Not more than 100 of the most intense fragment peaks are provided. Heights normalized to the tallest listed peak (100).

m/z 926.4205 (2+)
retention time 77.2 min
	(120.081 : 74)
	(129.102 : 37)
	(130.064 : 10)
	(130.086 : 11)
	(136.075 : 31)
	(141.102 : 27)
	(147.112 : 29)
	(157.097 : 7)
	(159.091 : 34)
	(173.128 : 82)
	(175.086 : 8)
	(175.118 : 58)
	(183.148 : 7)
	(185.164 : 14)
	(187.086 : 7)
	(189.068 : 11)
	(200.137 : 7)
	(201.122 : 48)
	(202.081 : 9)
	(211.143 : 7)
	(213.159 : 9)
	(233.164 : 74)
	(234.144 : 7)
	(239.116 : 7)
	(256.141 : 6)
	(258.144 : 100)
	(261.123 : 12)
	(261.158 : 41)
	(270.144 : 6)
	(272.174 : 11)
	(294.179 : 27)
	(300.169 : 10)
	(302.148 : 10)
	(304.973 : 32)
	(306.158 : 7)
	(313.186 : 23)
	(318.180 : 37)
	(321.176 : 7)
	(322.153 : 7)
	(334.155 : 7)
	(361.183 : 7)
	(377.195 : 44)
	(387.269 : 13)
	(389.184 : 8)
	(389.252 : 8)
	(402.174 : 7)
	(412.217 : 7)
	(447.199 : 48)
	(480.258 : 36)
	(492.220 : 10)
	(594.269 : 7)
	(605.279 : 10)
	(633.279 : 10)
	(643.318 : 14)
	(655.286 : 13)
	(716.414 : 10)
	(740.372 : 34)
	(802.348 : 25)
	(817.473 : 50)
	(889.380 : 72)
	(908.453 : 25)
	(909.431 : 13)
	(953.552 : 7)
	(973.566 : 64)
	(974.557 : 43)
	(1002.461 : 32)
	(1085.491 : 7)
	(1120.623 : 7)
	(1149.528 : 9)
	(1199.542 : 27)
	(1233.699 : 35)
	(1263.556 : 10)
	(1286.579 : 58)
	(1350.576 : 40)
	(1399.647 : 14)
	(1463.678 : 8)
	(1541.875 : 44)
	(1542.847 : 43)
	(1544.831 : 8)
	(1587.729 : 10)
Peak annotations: {"120.081": "immonium F", "136.075": "immonium Y", "173.128": "a2", "175.118": "y1", "201.122": "b2", "258.144": "b3", "377.195": "y3", "389.184": "b4", "492.220": "y4", "655.286": "y5", "802.348": "y6", "889.380": "y7", "1002.461": "y8", "1199.542": "y10-CH4SO", "1263.556": "y10", "1286.579": "y11-CH4SO", "1350.576": "y11", "1463.678": "y12", "1587.729": "y14-CH4SO"}
Best candidate: TVGMLSNM[Oxidation]ISFYDMAR - secure
Formula: C79H126N20O25S3; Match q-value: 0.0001; From protein: V-type proton ATPase catalytic subunit A (Atp6v1a, P50516); Protein positions: 537-552; Protein's organism: Mus musculus

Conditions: Organism(s): Mus musculus. Sample conditions: material: male germ cells; fraction: fraction 5. Peptides were generated by digestion with trypsin. Note that the data were acquired on Q Exactive HF with HCD fragmentation.